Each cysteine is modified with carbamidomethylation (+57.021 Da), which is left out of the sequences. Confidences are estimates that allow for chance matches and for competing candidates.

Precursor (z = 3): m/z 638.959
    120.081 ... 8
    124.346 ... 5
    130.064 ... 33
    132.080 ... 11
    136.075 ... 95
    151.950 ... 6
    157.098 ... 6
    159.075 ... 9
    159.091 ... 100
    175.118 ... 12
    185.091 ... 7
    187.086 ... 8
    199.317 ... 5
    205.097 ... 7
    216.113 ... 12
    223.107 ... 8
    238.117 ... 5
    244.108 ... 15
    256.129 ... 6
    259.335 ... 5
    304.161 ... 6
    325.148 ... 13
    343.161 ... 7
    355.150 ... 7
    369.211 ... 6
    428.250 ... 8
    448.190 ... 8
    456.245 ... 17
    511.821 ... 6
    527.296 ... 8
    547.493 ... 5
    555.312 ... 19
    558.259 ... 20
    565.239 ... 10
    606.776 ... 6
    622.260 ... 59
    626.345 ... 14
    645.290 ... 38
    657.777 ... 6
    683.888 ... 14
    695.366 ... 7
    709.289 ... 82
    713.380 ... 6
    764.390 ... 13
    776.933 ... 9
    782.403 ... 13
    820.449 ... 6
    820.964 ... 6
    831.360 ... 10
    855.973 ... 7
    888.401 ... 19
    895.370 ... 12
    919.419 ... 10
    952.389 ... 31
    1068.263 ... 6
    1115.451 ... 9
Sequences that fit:
- SPSALVASSYGWSGNM[Oxidation]ER [0.99]
PTMs: oxidation on M16
Molecular formula: C81H123N23O29S
Share of listed intensity explained: 74%
Backbone bonds with an ion: 14 of 17
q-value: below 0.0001
Species: Caenorhabditis elegans
Precursor neutral mass: 1913.855 Da
Stretches of unproven order: S1-P2, S3-A4, N15-M16
Ions assigned: 175.118: y1 +R, 304.161: y2 +E, 565.239: y4 +NM[Oxidation], 622.260: y5 +G, 709.289: y6 +S, 355.150: y6^2, 895.370: y7 +W, 448.190: y7^2, 952.389: y8 +G, 1115.451: y9 +Y, 185.091: b2 +SP, 343.161: b4 +SA, 456.245: b5 +L, 555.312: b6 +V, 626.345: b7 +A, 713.380: b8 +S, 558.259: y5-CH4SO, 645.290: y6-CH4SO, 325.148: b4-H2O, 695.366: b8-H2O, 782.403: b9-H2O, 157.098: a2, 428.250: a5, 159.075: int(SA), 216.113: int(GW-CO), 238.117: int(PSA-H2O), 244.108: int(GW), 256.129: int(PSA), 369.211: int(PSAL), 136.075: immonium Y, 159.091: immonium W

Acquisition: Organism of origin: Caenorhabditis elegans. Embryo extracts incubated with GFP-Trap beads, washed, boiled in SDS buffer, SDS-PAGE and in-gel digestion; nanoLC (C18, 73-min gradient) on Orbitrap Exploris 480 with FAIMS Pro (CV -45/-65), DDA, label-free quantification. Experimental condition: material: embryos; treatment: heat stress (26 °C); extract: GFP-Trap immunoprecipitation. enzyme=trypsin. Mass spectrometer Orbitrap Exploris 480, fragmentation HCD.